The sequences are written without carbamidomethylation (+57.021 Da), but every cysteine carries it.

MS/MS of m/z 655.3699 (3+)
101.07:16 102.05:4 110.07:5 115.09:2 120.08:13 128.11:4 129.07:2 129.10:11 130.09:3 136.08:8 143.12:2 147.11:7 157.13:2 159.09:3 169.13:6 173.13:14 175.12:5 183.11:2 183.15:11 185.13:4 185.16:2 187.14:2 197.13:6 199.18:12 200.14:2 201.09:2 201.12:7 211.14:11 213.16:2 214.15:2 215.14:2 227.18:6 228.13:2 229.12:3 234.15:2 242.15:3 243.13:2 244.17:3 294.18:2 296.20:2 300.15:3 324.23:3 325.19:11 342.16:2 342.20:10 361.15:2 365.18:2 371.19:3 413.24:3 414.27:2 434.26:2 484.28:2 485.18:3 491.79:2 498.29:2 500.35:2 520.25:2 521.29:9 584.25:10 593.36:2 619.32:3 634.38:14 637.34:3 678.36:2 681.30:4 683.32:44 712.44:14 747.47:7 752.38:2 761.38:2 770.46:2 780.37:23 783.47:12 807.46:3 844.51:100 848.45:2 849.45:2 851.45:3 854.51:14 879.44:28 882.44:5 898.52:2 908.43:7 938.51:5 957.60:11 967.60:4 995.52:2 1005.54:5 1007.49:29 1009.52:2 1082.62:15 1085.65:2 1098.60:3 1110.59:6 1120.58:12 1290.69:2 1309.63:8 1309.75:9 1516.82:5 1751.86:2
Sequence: GE(+14.02)M(+15.99)HVVPVQLPLISSLSK
Confidence: highly likely, 85%
Alternatives: other (less likely, 15%)
Chemical formula: C88H150N22O26S
Error: +3.4 ppm
Matched intensity: 65%
Bonds covered: 14 of 17
Annotation: 101.07 = Imm-Q | 110.07 = Imm-H | 129.10 = y1-H2O | 130.09 = y1-NH3 | 147.11 = y1 | 169.13 = int VP-CO | 173.13 = int IS-CO | 183.11 = int IS-H2O | 183.15 = int LP-CO | 197.13 = int VP | 199.18 = int LI-CO | 200.14 = int VQ-CO | 201.09 = b2 | 201.12 = int IS | 211.14 = int LP | 214.15 = int QL-CO | 227.18 = int LI | 228.13 = int VQ | 234.15 = y2 | 242.15 = int QL | 296.20 = int VVP | 324.23 = int LPL | 325.19 = int PVQ | 342.16 = b6²⁺ | 434.26 = y4 | 485.18 = b4 | 498.29 = int PLISS | 520.25 = b5-CH4SO | 521.29 = y5 | 584.25 = b5 | 619.32 = b6-CH4SO | 634.38 = y6 | 683.32 = b6 | 747.47 = y7 | 752.38 = a7 | 780.37 = b7 | 844.51 = y8 | 851.45 = a8 | 879.44 = b8 | 957.60 = y9 | 1007.49 = b9 | 1085.65 = y10 | 1120.58 = b10

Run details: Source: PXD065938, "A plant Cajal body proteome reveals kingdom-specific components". Origin (species): Nicotiana benthamiana. Experimental condition: material: leaf nuclear fractions and isolated Cajal bodies; extract: fluorescence-activated sorted nuclei and particles, crosslink reversed; method: label-free, Orbitrap Exploris 480, top20 HCD; pooled peak list. The proteins had been digested by trypsin. Peaks come from MaxQuant's processed lists, in which most multiply charged fragments are given as 1+.